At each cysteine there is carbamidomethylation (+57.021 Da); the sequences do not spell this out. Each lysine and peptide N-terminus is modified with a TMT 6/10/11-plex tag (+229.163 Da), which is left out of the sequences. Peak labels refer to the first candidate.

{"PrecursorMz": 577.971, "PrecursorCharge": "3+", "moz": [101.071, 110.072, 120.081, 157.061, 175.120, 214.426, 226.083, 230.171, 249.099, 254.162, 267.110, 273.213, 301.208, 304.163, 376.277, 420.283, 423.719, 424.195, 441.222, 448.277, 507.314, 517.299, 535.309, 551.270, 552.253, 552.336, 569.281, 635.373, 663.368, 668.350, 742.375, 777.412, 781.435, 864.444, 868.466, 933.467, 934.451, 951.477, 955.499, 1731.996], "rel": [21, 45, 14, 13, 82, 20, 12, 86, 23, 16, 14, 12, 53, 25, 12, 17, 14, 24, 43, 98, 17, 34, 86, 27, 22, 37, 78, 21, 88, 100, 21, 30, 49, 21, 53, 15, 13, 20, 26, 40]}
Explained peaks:
- 101.07: imm. Q
- 110.07: imm. H
- 120.08: imm. F
- 175.12: y1
- 230.17: cleaved tag
- 249.10: internal-HE-H2O
- 267.11: internal-HE
- 273.21: a1
- 301.21: b1
- 304.16: y2
- 420.28: a2
- 424.20: y3-NH3
- 441.22: y3
- 448.28: b2
- 507.31: a3
- 517.30: b3-H2O
- 535.31: b3
- 551.27: y4-H2O
- 552.25: y4-NH3
- 569.28: y4
- 635.37: a4
- 663.37: b4
- 668.35: y5
- 777.41: b5
- 781.44: y6
- 864.44: b6
- 868.47: y7
- 933.47: b7-H2O
- 934.45: b7-NH3
- 951.48: b7
- 955.50: y8
Plausible peptides:
* AFSQNSSLVQHER (99%)
Formula: C71[13C]4H119N22[15N]O24
Calculated mass: 1730.8903 Da
Backbone bonds with an ion: 12 of 12
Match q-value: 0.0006
From protein: Zinc finger protein 8 (ZNF8, P17098)
Residues: 293-305
Precursor neutral mass: 1730.891 Da

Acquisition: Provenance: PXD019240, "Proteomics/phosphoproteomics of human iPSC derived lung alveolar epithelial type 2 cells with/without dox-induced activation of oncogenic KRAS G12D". The biological source of the sample is Homo sapiens. Experimental condition: strain: iPSC line with NKX2-1 GFP and SFTPC tdTomato reporters; material: iPSC-derived alveolar epithelial type 2 cells; genotype: doxycycline-inducible KRAS G12D in AAVS1; extract: whole proteome; tmt mix: doxycycline vs vehicle. The peptides result from digestion with trypsin. Measurements were performed with Q Exactive HF-X as the instrument. Charge deconvolution was applied to those fragments whose charge was readable.